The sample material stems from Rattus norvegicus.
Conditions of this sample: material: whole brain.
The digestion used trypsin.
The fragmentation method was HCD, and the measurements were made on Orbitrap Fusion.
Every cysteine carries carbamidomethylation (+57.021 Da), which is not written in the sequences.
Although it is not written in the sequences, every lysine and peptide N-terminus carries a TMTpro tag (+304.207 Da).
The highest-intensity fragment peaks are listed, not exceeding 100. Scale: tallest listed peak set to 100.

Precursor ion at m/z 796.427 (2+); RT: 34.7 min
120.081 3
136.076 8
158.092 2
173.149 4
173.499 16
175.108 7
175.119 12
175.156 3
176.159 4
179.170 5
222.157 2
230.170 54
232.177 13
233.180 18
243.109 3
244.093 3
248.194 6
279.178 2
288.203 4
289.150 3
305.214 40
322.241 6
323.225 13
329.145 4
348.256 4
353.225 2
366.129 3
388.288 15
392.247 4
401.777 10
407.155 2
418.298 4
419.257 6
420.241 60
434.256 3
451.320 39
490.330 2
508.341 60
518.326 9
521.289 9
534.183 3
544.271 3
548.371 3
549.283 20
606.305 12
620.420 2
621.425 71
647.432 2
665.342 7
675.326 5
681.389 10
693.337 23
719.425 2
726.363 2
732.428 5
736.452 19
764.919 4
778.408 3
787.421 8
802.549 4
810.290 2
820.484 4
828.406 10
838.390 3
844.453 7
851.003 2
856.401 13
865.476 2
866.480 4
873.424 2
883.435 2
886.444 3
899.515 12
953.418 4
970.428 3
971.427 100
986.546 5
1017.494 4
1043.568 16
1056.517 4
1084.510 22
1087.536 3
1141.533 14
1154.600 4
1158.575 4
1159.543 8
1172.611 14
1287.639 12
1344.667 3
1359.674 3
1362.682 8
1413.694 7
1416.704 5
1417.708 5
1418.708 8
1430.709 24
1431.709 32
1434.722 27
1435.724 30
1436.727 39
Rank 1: DEGSYDLGK (0.99)
Modified residues: only the fixed ones | Elemental formula: C57[13C]14H112N12[15N]4O24 | Theoretical neutral mass: 1590.8386 Da | Cleavages seen: 8 of 8 | Source protein: Syndecan-4 (Sdc4, P34901) | Observed mass: 1590.839 Da
Assigned peaks:
- 451.320: y1
- 508.341: y2
- 621.425: y3
- 736.452: y4
- 899.515: y5
- 986.546: y6
- 1043.568: y7
- 1172.611: y8
- 420.241: b1
- 549.283: b2
- 606.305: b3
- 693.337: b4
- 856.401: b5
- 971.427: b6
- 1084.510: b7
- 1141.533: b8
- 490.330: y2-H2O
- 719.425: y4-NH3
- 1154.600: y8-H2O
- 675.326: b4-H2O
- 838.390: b5-H2O
- 953.418: b6-H2O
- 392.247: a1
- 521.289: a2
- 665.342: a4
- 828.406: a5
- 1056.517: a7
- 787.421: parent-H2O++
- 366.129: int SYD
- 136.076: immonium Y
- 305.214: intact tag